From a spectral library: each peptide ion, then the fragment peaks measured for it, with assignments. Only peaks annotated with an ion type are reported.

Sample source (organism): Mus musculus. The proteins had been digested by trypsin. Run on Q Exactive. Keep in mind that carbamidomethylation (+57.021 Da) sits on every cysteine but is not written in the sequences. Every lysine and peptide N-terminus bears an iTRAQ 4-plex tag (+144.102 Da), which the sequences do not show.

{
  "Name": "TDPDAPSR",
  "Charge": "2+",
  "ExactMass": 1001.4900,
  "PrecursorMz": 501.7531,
  "mz": [430.240,175.119,642.320,361.184,145.108,573.263,218.162,246.156,342.177,158.092,644.298,757.343,359.203,245.124,262.151,112.087,413.213,412.229],
  "intensity": [100,94,83,48,41,24,20,19,15,14,11,7,7,7,7,7,5,5],
  "ann": ["y(4)+","y(1)+","y(6)+","b(2)+","tag ion","b(4)+","a(1)+","b(1)+","y(3)-NH3+","y(1)-NH3+","b(5)+","y(7)+","y(3)+","y(2)-NH3+","y(2)+","R-NH3 immonium","y(4)-NH3+","y(4)-H2O+"]
}
Match probability: 99%

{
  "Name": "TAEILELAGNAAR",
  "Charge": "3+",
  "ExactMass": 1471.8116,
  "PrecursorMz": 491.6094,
  "mz": [446.237,488.258,559.321,559.295,801.445,672.401,175.119,246.157,531.327,102.055,317.194,145.109,243.109,431.236,418.242,158.093,215.139,314.146,471.231,243.133,229.129,783.411,542.269,300.167,414.210,773.455,172.072,644.411,541.315,218.162],
  "intensity": [100,76,66,43,42,38,26,13,12,12,12,11,11,9,9,7,7,7,6,6,6,6,5,4,4,4,4,3,3,3],
  "ann": ["b(3)+","y(5)+","b(4)+","y(6)+","b(6)+","b(5)+","y(1)+","b(1)+","a(4)+","E immonium","b(2)+","tag ion","AGN internal","y(4)+","a(3)+","y(1)-NH3+","EI-CO internal","AGNA internal","y(5)-NH3+","EI internal","y(2)-NH3+","y(8)-H2O+","y(6)-NH3+","y(3)-NH3+","y(4)-NH3+","a(6)+","GN internal","a(5)+","b(4)-H2O+","a(1)+"]
}
Match probability: 99%

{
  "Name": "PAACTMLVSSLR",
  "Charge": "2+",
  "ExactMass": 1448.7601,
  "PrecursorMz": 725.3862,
  "mz": [175.119,776.355,889.438,285.204,1208.614,1066.536,384.236,1137.577,313.199,645.314,356.241,158.092,906.508,242.161,805.458,544.267,988.509,462.266,288.202,271.176,627.305,393.125,561.336,674.420,445.243,506.210,1275.666,375.234],
  "intensity": [100,43,33,24,24,22,22,22,19,19,19,17,17,15,14,13,12,12,12,11,10,10,10,9,9,8,8,8],
  "ann": ["y(1)+","b(6)+","b(7)+","a(2)+","y(11)+","y(9)+","b(3)+","y(10)+","b(2)+","b(5)+","a(3)+","y(1)-NH3+","y(8)+","b(1)+","y(7)+","b(4)+","b(8)+","y(4)+","y(2)+","y(2)-NH3+","b(5)-H2O+","CTM internal","y(5)+","y(6)+","y(4)-NH3+","CTML internal","b(11)+","y(3)+"]
}
Match probability: 99%

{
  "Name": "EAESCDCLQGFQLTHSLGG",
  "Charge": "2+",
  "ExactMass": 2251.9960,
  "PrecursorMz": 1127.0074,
  "mz": [110.071,836.321,474.232,996.350,274.152,239.114,225.098,968.355,246.156,1109.436,345.189,446.237,145.109,561.264,1237.492,120.081,333.155,470.233,543.255,1294.509,326.145,452.224,721.295,242.150,308.135,703.286,1081.436,693.299,276.064,177.102,436.096,211.119,317.194,818.311,207.087,363.096,101.071,276.135,978.335,205.097],
  "intensity": [100,92,75,68,59,45,45,37,36,31,29,29,28,26,25,22,21,19,17,17,16,15,13,13,12,12,11,11,10,10,10,10,10,10,9,9,9,9,8,7],
  "ann": ["H immonium","b(6)+","b(3)+","b(7)+","b(1)+","TH internal","HS internal","a(7)+","a(1)+","b(8)+","b(2)+","a(3)+","tag ion","b(4)+","b(9)+","F immonium","QGF internal","y(5)+","b(4)-H2O+","b(10)+","THS internal","y(5)-H2O+","b(5)+","LQ internal","THS-H2O internal","b(5)-H2O+","a(8)+","a(5)+","CD internal","GF-CO internal","CDC internal","TH-CO internal","a(2)+","b(6)-H2O+","HS-H2O internal","SCD internal","Q immonium","FQ internal","b(7)-H2O+","GF internal"]
}
Match probability: 99%

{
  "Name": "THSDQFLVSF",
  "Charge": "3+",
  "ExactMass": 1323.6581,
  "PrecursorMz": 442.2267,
  "mz": [120.081,166.086,357.170,713.334,585.275,253.118,860.402,293.141,832.410,246.157,685.341,430.705,383.216,145.108,235.108,348.656,101.071,348.164,187.108,567.265,218.160,110.071,470.249,695.324],
  "intensity": [100,45,37,35,25,17,14,10,8,6,4,4,4,4,4,3,3,3,3,2,2,2,2,2],
  "ann": ["F immonium","y(1)+","b(5)++","b(5)+","b(4)+","y(2)+","b(6)+","b(4)++","a(6)+","b(1)+","a(5)+","b(6)++","b(2)+","tag ion","y(2)-H2O+","b(5)-NH3++","Q immonium","b(5)-H2O++","VS internal","b(4)-H2O+","a(1)+","H immonium","b(3)+","b(5)-H2O+"]
}
Match probability: 99%